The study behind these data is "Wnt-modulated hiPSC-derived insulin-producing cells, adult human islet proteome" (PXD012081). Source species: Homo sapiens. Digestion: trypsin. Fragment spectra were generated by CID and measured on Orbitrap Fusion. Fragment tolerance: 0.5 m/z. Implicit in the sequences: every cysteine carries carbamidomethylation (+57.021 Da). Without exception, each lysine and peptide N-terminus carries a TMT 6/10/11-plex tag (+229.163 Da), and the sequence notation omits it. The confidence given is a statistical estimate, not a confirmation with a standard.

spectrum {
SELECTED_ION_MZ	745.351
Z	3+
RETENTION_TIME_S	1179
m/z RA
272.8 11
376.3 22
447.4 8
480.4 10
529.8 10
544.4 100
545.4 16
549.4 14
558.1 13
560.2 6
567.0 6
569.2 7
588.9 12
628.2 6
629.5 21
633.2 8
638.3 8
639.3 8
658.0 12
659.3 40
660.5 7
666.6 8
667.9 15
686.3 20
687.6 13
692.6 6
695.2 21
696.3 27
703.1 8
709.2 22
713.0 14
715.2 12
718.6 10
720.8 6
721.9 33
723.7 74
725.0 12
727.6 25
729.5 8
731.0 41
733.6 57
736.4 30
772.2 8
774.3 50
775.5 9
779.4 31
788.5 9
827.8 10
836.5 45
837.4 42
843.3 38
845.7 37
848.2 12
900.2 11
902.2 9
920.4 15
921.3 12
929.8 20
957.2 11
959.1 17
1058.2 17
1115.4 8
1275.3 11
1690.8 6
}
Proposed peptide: GPEDSGAGGTGCGGADDPAK
Probability correct: 99%
Next best: -
Chemical formula: C84[13C]8H146N24[15N]2O36S | Theoretical neutral mass: 2233.0323 Da | Matched intensity: 62% | Backbone bonds with an ion: 16 of 19 | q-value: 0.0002 | Organism: Homo sapiens
Annotation: 376.3 (y1); 447.4 (y2); 544.4 (y3); 272.8 (y3^2); 659.3 (y4); 774.3 (y5); 902.2 (y7); 480.4 (y8^2); 560.2 (y9^2); 588.9 (y10^2); 667.9 (y12^2); 696.3 (y13^2); 628.2 (b4); 715.2 (b5); 772.2 (b6); 843.3 (b7); 900.2 (b8); 957.2 (b9); 1058.2 (b10); 529.8 (b10^2); 1115.4 (b11); 558.1 (b11^2); 1275.3 (b12); 638.3 (b12^2); 666.6 (b13^2); 695.2 (b14^2); 731.0 (b15^2); 788.5 (b16^2); 1690.8 (b17); 845.7 (b17^2); 929.8 (b19^2); 549.4 (b11-H2O^2); 629.5 (b12-H2O^2); 658.0 (b13-H2O^2); 686.3 (b14-H2O^2); 721.9 (b15-H2O^2); 779.4 (b16-H2O^2); 545.4 (y3 isotope); 660.5 (y4 isotope); 775.5 (y5 isotope)